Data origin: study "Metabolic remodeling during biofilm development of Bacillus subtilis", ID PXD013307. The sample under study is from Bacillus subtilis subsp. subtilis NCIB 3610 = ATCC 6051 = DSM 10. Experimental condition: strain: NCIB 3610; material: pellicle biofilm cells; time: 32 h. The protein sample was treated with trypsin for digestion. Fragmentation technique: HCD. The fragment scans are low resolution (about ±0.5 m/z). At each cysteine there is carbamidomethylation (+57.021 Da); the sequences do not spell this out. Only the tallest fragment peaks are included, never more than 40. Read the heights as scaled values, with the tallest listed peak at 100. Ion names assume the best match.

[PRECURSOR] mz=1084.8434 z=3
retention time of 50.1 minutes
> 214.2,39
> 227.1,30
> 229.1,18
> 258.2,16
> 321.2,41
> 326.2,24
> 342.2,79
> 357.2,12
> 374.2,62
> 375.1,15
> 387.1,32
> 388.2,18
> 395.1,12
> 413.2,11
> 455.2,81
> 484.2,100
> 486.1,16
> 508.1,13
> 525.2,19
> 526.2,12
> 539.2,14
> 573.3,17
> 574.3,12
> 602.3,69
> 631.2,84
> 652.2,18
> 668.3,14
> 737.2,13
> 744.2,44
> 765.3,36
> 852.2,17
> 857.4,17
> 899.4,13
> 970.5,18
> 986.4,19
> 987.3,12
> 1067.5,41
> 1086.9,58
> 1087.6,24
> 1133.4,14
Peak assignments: 388.2 (y3), 525.2 (y4), 986.4 (y8), 1133.4 (y9), 668.3 (y11++), 852.2 (y22+++), 214.2 (b2), 374.2 (b3), 258.2 (y2-NH3), 1067.5 (b9-H2O), 899.4 (b8 or y7), 375.1 (b3 M+1), 987.3 (y8 M+1)
Proposed peptide: NVCPEVSIWNGYGPTENTTFSTCLHIQK
ID confidence: 90%
Formula: C142H214N38O46S2
Calculated monoisotopic mass: 3251.5016 Da
Precursor mass error: +2.1 ppm
Matched intensity: 25%
Backbone bonds with an ion: 8 of 27
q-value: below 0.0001
Protein match: Plipastatin synthase subunit C (ppsC, P39847)
Protein positions: 1780-1807
Organism: Bacillus subtilis
Order not shown by the fragments: N1-V2, P4-V6, S7-N17, S21-L24, I26-K28